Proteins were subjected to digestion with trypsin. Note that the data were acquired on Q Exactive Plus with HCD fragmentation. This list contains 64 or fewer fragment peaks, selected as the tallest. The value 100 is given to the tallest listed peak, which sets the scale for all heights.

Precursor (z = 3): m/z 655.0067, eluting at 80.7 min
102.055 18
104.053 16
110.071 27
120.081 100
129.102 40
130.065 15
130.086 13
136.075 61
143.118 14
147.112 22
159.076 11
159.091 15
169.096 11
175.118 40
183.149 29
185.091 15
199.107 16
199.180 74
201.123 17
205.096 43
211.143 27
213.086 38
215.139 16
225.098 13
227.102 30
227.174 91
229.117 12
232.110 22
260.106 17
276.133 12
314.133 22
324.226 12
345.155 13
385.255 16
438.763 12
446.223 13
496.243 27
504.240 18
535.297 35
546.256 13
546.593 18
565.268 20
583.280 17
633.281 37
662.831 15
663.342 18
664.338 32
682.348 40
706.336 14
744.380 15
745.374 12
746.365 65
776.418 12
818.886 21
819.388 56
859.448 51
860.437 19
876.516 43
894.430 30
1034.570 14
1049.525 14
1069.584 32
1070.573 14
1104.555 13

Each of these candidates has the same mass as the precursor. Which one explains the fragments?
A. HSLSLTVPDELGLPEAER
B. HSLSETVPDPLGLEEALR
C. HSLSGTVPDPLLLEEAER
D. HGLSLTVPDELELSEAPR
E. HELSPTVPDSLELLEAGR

Select C (HSLSGTVPDPLLLEEAER).

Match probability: 99%
Fragment annotation: [(102.06, "imm. E"), (110.07, "imm. H"), (175.12, "y(1)"), (225.10, "b(2)"), (324.23, "PLL internal"), (496.24, "b(10)^2+"), (504.24, "y(4)"), (535.30, "y(9)^2+"), (565.27, "b(6)-18"), (583.28, "b(6)"), (633.28, "y(5)"), (664.34, "b(7)-18"), (682.35, "b(7)"), (746.37, "y(6)"), (859.45, "y(7)"), (894.43, "b(9)"), (1069.58, "y(9)"), (1104.56, "b(11)")]